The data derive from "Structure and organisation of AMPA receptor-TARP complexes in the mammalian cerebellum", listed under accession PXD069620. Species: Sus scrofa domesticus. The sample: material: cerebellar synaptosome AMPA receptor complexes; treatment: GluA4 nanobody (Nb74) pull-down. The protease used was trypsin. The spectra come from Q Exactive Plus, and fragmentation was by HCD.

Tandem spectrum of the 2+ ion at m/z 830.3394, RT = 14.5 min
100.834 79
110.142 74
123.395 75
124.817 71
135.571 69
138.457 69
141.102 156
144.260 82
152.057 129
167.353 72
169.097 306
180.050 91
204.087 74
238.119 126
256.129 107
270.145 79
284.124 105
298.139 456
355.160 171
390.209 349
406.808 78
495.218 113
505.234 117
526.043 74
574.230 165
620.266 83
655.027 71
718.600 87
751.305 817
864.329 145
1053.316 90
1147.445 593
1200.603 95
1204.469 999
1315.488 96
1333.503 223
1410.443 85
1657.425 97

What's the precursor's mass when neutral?
Using (m/z − 1.00728) × 2, the mass is 1658.664 Da.

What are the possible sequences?
ASPAEGPGEDEDDGASR
ID confidence: very strong

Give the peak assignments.
390.209 (y4+); 505.234 (y5+); 620.266 (y6+); 864.329 (y8+); 1147.445 (y11+); 574.230 (y11++); 1204.469 (y12+); 1333.503 (y13+); 751.305 (y15++); 256.129 (b3+); 1315.488 (y13-H2O+); 238.119 (b3-H2O+); 495.218 (b6-H2O+); 141.102 (internal-PA-CO); 169.097 (internal-PA); 284.124 (internal-EGP); 298.139 (internal-PAE); 355.160 (internal-PAEG)

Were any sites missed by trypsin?
Missed cleavages: none.

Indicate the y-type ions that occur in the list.
y4, y5, y6, y8, y11, y12, y13 and y15.

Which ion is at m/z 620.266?
The ion y6+ gives the peak at m/z 620.266; it corresponds to the last 6 residues (DDGASR), charge 1+.

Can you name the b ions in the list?
b3.